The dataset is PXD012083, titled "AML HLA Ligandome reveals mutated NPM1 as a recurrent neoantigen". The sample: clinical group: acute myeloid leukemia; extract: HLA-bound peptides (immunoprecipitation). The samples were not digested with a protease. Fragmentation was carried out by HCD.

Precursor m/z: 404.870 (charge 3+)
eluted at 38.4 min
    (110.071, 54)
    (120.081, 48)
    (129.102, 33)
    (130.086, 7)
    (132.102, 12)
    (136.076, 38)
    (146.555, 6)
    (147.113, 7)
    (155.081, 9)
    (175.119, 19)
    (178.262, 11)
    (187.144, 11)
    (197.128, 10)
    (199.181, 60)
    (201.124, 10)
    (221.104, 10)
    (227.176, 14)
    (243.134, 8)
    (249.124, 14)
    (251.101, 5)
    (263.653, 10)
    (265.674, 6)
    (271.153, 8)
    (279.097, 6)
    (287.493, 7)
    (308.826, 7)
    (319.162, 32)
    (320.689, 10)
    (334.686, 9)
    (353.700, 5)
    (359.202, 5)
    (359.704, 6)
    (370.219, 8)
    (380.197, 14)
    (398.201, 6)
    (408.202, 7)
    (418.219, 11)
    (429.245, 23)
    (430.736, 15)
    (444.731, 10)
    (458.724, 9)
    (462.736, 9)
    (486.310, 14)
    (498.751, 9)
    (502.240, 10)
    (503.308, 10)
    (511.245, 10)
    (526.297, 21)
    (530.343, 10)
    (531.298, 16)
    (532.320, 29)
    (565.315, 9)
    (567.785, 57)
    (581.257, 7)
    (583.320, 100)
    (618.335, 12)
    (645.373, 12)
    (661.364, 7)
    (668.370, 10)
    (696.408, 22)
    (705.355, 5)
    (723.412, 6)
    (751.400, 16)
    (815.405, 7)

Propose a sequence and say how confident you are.
NRFLHM[Oxidation]HEL
Probability: 99%

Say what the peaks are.
132.102 [y1] | 398.201 [y3] | 271.153 [b2] | 418.219 [b3] | 531.298 [b4] | 668.370 [b5] | 334.686 [b5(2+)] | 815.405 [b6] | 408.202 [b6(2+)] | 243.134 [y2-H2O] | 380.197 [y3-H2O] | 751.400 [b6-CH4SO] | 503.308 [a4] | 110.071 [imm. H] | 120.081 [imm. F]